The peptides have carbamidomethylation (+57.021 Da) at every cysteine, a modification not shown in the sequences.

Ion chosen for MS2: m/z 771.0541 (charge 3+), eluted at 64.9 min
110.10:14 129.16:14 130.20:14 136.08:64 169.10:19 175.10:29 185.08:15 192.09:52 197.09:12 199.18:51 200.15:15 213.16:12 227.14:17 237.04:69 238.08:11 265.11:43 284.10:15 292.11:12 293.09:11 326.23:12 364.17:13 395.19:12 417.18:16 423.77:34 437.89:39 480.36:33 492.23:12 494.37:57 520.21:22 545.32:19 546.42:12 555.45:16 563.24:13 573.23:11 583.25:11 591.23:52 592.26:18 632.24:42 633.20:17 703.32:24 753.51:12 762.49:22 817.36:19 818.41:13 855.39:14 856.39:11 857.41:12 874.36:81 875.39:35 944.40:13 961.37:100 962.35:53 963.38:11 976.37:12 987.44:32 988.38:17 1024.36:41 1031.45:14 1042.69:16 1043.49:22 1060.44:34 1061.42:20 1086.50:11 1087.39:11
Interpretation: YTPVEGHAPWLVSGNASQLER, probability 99%
Elemental formula: C103H155N29O32 | Calculated monoisotopic mass: 2310.1393 Da | Precursor error: +0.5 ppm | Explained intensity: 51% | Measured neutral mass: 2310.140 Da | Order not fixed by the main ion series: Y1-T2, P3-A8, P9-L11, L19-E20
Peaks accounted for: 110.10 -> immonium H, 136.08 -> immonium Y, 175.10 -> y1, 237.04 -> a2, 265.11 -> b2, 417.18 -> y3, 437.89 -> y8^2+, 545.32 -> y4, 632.24 -> y5, 633.20 -> y5 isotope, 703.32 -> y6, 817.36 -> y7, 818.41 -> y7 isotope, 855.39 -> b8, 874.36 -> y8, 875.39 -> y8 isotope, 944.40 -> y9-NH3, 961.37 -> y9, 962.35 -> y9 isotope, 1024.36 -> y19^2+, 1043.49 -> y10-NH3, 1060.44 -> y10, 1061.42 -> y10 isotope

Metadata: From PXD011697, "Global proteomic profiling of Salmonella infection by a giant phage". The sample under study is from Salmonella phage SPN3US. Conditions of this sample: material: cells; medium: M9CA medium with glucose. Peptides were generated by digestion with trypsin. Tandem mass spectra were obtained on Orbitrap Fusion Lumos. Fragment tolerance: 0.5 m/z.